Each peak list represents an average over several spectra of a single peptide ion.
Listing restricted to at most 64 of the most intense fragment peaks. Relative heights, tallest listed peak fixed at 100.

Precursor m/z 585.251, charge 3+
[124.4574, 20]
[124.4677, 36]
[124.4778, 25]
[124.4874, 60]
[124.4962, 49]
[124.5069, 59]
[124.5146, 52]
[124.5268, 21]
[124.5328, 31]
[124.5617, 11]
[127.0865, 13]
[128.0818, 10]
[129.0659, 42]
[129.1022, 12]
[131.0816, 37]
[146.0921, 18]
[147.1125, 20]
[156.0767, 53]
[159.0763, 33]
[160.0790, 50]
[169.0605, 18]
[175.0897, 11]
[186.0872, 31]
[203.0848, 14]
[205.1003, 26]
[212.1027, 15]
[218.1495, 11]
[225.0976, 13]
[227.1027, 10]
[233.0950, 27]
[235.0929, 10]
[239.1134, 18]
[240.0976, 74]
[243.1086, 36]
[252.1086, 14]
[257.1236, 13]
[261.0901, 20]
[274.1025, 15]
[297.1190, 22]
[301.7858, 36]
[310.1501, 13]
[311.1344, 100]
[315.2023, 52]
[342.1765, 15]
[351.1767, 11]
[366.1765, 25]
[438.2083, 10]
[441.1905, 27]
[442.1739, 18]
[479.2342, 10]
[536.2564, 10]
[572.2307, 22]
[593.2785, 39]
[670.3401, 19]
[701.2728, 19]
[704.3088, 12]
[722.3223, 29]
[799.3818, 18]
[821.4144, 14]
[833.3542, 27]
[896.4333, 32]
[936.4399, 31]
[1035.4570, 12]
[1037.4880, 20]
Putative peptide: QQAMMEGQQEGGHVSH (99%)
PTMs: none
Chemical formula: C69H108N24O26S2
Calculated monoisotopic mass: 1752.7308 Da
Share of listed intensity explained: 35%
Bonds covered: 9 of 15
Taxon: Escherichia coli
Peak annotations:
[124.4574, 20] "?"
[124.4677, 36] "?"
[124.4778, 25] "?"
[124.4874, 60] "?"
[124.4962, 49] "?"
[124.5069, 59] "?"
[124.5146, 52] "?"
[124.5268, 21] "?"
[124.5328, 31] "?"
[124.5617, 11] "?"
[127.0865, 13] "?"
[128.0818, 10] "?"
[129.0659, 42] "?"
[129.1022, 12] "?"
[131.0816, 37] "?"
[146.0921, 18] "?"
[147.1125, 20] "?"
[156.0767, 53] "y1"
[159.0763, 33] "?"
[160.0790, 50] "?"
[169.0605, 18] "?"
[175.0897, 11] "?"
[186.0872, 31] "?"
[203.0848, 14] "?"
[205.1003, 26] "?"
[212.1027, 15] "?"
[218.1495, 11] "?"
[225.0976, 13] "y2-H2O"
[227.1027, 10] "?"
[233.0950, 27] "?"
[235.0929, 10] "?"
[239.1134, 18] "b2-H2O"
[240.0976, 74] "b2-NH3"
[243.1086, 36] "y2"
[252.1086, 14] "internal-GGH"
[257.1236, 13] "b2"
[261.0901, 20] "?"
[274.1025, 15] "?"
[297.1190, 22] "?"
[301.7858, 36] "?"
[310.1501, 13] "b3-H2O"
[311.1344, 100] "b3-NH3"
[315.2023, 52] "?"
[342.1765, 15] "y3"
[351.1767, 11] "internal-GGHV"
[366.1765, 25] "?"
[438.2083, 10] "?"
[441.1905, 27] "b4-H2O"
[442.1739, 18] "b4-NH3"
[479.2342, 10] "y4"
[536.2564, 10] "y5"
[572.2307, 22] "b5-H2O"
[593.2785, 39] "y6"
[670.3401, 19] "?"
[701.2728, 19] "b6-H2O"
[704.3088, 12] "y7-H2O"
[722.3223, 29] "y7"
[799.3818, 18] "?"
[821.4144, 14] "?"
[833.3542, 27] "y8-NH3"
[896.4333, 32] "?"
[936.4399, 31] "?"
[1035.4570, 12] "y10"
[1037.4880, 20] "?"

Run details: The sample originates from Escherichia coli. Fragmentation method: HCD.